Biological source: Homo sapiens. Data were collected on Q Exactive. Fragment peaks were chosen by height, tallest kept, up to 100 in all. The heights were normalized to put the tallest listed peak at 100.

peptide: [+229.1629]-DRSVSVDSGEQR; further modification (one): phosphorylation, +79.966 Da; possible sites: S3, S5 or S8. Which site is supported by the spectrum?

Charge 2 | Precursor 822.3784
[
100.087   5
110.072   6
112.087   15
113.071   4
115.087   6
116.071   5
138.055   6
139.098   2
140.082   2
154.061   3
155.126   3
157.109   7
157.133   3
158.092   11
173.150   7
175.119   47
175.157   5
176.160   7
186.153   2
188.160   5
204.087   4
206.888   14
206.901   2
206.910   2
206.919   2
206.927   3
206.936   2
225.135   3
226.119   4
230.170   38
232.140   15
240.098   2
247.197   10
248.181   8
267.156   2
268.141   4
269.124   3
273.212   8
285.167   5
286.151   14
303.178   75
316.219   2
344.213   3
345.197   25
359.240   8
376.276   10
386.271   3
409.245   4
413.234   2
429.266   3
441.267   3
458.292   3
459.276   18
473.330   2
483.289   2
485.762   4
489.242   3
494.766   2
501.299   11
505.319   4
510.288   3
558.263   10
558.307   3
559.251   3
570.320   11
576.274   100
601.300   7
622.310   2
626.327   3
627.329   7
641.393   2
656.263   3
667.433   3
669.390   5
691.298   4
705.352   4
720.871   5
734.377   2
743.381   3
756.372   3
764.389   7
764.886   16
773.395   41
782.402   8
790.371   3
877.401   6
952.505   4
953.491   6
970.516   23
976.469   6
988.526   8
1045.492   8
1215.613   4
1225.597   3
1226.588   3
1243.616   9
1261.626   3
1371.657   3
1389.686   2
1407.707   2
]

Result: site S3, [+229.1629]-DRS[+79.9663]VSVDSGEQR. Looking at y8 at 877.401 and y9 at 976.469, the match is with S3, not with S5. ion(s): y5 at 576.274, y8 at 877.401 and y9 at 976.469 | fits: S3 | does not fit: S8.

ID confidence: confident, 99%
Labelled peaks:
175.119	y1
303.178	y2
489.242	y4
576.274	y5
691.298	y6
790.371	y7
877.401	y8
976.469	y9
345.197	b1
501.299	b2
157.109	y1-H2O
158.092	y1-NH3
285.167	y2-H2O
286.151	y2-NH3
558.263	y5-H2O
559.251	y5-NH3
1045.492	y10-H3PO4
601.300	y11-H3PO4++
483.289	b2-H2O
570.320	b3-H3PO4
669.390	b4-H3PO4
970.516	b7-H3PO4
485.762	b7-H3PO4++
1243.616	b10-H3PO4
622.310	b10-H3PO4++
773.395	precursor-H3PO4++
112.087	Imm-R-NH3
230.170	intact tag